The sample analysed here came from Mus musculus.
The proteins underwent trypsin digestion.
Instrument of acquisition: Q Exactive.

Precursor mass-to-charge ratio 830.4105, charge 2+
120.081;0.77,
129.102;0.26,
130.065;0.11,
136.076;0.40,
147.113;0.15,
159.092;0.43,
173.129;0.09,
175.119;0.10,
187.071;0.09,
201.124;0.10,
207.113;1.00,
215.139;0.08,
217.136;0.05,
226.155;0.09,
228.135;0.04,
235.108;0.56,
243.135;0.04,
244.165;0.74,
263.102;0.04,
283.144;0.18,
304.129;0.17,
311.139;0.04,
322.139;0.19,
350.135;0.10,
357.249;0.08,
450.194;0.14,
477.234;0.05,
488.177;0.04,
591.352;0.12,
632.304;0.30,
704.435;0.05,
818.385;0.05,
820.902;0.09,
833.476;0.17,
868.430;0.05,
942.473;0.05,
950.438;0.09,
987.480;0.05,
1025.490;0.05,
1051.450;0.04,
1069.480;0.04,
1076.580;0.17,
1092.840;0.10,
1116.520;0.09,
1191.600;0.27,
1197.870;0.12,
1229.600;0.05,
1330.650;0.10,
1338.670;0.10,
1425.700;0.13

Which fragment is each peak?
147.11	y1
244.17	y2
357.25	y3
591.35	y5
704.44	y6
833.48	y7
1076.58	y9
1191.60	y10
1338.67	y11
1425.70	y12
235.11	b2
322.14	b3
129.10	y1-H2O
226.16	y2-H2O
304.13	b3-H2O
1051.45	b9-H2O
207.11	a2
173.13	internal-IS-CO
201.12	internal-IS
215.14	internal-EI-CO
243.14	internal-EI
263.10	internal-FD
350.14	internal-SFD
477.23	internal-EISF
488.18	internal-DGWE
120.08	immonium F
159.09	immonium W

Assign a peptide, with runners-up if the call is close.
{"SFSFDGWEISFIPK": 0.99}